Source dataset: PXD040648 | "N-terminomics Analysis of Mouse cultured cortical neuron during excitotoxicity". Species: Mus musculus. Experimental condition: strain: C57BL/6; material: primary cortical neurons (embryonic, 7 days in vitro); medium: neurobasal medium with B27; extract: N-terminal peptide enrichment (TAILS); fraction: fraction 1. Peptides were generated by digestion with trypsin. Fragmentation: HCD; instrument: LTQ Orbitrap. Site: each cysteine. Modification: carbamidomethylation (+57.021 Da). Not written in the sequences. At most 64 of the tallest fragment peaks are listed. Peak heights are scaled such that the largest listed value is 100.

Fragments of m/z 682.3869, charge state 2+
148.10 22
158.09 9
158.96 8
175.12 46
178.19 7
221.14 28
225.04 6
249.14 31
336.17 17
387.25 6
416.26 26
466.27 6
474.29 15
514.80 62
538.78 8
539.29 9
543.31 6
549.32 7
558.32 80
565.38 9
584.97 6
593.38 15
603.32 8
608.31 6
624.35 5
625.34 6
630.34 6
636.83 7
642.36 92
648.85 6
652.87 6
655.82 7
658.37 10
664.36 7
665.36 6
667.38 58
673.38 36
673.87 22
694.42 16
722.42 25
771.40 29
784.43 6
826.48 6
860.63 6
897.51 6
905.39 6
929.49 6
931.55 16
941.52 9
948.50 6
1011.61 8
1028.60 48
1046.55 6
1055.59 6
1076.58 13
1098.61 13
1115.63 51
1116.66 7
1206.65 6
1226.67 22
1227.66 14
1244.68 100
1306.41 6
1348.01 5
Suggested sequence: (me2+4)-SESPK(me2+4)EPEQLR (probable, 90%)
Formula: C58H90[2H]8N16O21
Matched intensity: 76%
Protein: Heterogeneous nuclear ribonucleoprotein A1 (Hnrnpa1, P49312)
Organism: Mus musculus
Precursor neutral mass: 1362.759 Da
Matched peaks:
y1: 175.12
y3: 416.26
y5: 642.36
y6: 771.40
y7: 931.55
y7 2+: 466.27
y8: 1028.60
y8 2+: 514.80
y9: 1115.63
y9 2+: 558.32
y10: 1244.68
b2: 249.14
b3: 336.17
b5: 593.38
b6: 722.42
b8: 948.50
b9: 1076.58
b9 2+: 538.78
y1-NH3: 158.09
y5-H2O: 624.35
y5-NH3: 625.34
y9-NH3: 1098.61
y9-H2O 2+: 549.32
y10-H2O: 1226.67
y10-NH3: 1227.66
a2: 221.14
a5: 565.38
a6: 694.42
precursor-H2O 2+: 673.38
precursor-NH3 2+: 673.87
int. PK(me2+4)E: 387.25
int. ESPK(me2+4): 474.29